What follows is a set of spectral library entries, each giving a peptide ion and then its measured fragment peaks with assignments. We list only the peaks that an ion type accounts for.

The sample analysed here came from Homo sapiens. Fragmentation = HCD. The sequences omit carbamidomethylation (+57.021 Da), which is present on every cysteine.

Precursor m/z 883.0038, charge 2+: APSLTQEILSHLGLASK
129.103 56 y1-H2O+
130.087 44 y1-NH3+
141.104 23 a2+
147.114 85 y1+
169.098 23 b2+
171.114 26 int LG
234.147 24 y2+
256.131 43 b3+
305.185 40 y3+
475.292 80 y5+
725.433 26 y7+
812.466 81 y8+
847.486 59 y16++
874.003 76 prec-H2O++
874.494 53 prec-NH3++
925.553 89 y9+
1038.637 53 y10+
1290.710 46 b12+
1295.748 65 y12+
1396.800 100 y13+
Probability correct: 99%

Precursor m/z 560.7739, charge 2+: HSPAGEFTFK
110.072 76 Imm-H
120.081 31 Imm-F
129.103 29 y1-H2O+
130.087 13 y1-NH3+
147.113 30 y1+
197.104 18 a2+
225.098 100 b2+
294.181 18 y2+
395.230 10 y3+
448.731 6 y8++
542.297 17 y4+
551.772 65 prec-H2O++
728.360 14 y6+
896.452 96 y8+
983.485 28 y9+
Probability correct: 99%

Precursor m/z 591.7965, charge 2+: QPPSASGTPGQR
157.097 14 int PS-CO
167.081 13 int PS-H2O
175.119 17 y1+
185.092 10 int PS
198.124 7 a2+
208.108 72 b2-H2O+
209.092 25 b2-NH3+
306.145 6 b3-NH3+
440.225 5 y4-NH3+
457.252 31 y4+
470.236 6 y10-H2O++
479.241 20 y10++
527.768 13 y11++
582.792 72 prec-H2O++
615.321 23 y6+
684.343 5 y7-H2O+
702.353 51 y7+
773.391 19 y8+
860.423 21 y9+
939.462 5 y10-H2O+
957.475 100 y10+
Probability correct: 99%